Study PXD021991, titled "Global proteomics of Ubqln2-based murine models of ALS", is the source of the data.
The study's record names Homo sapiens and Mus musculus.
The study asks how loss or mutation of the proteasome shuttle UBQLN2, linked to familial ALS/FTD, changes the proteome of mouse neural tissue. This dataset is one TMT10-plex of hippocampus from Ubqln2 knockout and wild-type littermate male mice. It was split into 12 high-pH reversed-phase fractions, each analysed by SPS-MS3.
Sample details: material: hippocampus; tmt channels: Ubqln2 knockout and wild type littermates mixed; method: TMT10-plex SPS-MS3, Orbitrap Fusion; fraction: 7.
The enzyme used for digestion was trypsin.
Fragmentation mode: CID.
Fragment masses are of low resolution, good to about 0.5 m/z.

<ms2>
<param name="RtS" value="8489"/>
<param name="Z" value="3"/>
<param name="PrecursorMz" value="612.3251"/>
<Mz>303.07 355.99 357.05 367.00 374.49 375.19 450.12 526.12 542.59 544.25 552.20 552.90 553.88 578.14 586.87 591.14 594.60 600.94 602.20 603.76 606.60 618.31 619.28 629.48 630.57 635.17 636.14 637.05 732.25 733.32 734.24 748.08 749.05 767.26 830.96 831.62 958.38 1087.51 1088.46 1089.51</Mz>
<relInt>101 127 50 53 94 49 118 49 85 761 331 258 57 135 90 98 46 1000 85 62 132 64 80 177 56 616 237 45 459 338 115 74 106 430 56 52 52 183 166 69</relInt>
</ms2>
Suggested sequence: [TMT6plex]-LEFLPEEIGQM[Oxidation]QR (prob. 99%)
PTMs: a TMT 6/10/11-plex tag on the N-terminus and oxidation on M11
Formula: C78[13C]4H132N19[15N]O25S
Theoretical neutral mass: 1833.9498 Da
Precursor mass error: +2.0 ppm
Matched intensity: 69%
Bond coverage: 9 of 12
Stretches of unproven order: L1-F3, P5-E6
Peak assignments: {"y2+": 303.07, "y6++": 374.49, "y3+": 450.12, "b7++": 544.25, "y9++": 552.20, "y4+": 578.14, "b8++": 600.94, "prec-H2O+++": 606.60, "b3+": 619.28, "b9++": 629.48, "y5+": 635.17, "y5+ 13C": 636.14, "b4+": 732.25, "b11++": 767.26, "b12++": 830.96, "b6+": 958.38, "b7+": 1087.51}